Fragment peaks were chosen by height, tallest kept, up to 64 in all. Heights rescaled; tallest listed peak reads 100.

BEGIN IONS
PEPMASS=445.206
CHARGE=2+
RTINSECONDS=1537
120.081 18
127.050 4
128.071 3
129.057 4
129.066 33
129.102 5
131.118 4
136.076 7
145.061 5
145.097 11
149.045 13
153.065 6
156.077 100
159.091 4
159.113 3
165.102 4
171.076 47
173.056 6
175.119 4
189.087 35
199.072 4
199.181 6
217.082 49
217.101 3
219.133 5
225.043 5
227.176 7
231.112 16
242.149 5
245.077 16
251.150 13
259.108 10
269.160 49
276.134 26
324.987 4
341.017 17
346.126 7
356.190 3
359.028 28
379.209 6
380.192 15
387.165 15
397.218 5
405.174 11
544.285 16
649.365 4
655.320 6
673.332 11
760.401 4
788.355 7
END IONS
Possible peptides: {"TDEFQLH": "firm, 99%"}
PTMs: none
Calculated monoisotopic mass: 888.3977 Da
Matched intensity: 60%
Bonds covered: 6 of 6
Protein match: Non-selective voltage-gated ion channel VDAC1 (Vdac1, Q60932)
Taxon: Mus musculus
Neutral mass: 888.397 Da
Order not shown by the fragments: none
Fragment matches: 156.08 (y1); 269.16 (y2); 397.22 (y3); 544.29 (y4); 673.33 (y5); 788.36 (y6); 217.08 (b2); 346.13 (b3); 251.15 (y2-H2O); 379.21 (y3-H2O); 380.19 (y3-NH3); 655.32 (y5-H2O); 199.07 (b2-H2O); 189.09 (a2); 242.15 (QL internal); 245.08 (DE internal); 276.13 (FQ internal); 387.17 (EFQ-H2O internal); 405.17 (EFQ internal); 120.08 (immonium F)

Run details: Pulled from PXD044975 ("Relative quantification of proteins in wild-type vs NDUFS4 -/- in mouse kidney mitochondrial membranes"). Organism of origin: Mus musculus. Conditions of this sample: material: kidney mitochondrial membranes; genotype: Ndufs4 knockout (-/-); health: Leigh syndrome model; time: age 4-5 weeks. The protease here was trypsin. Spectra were acquired by HCD fragmentation; the instrument was Q Exactive HF.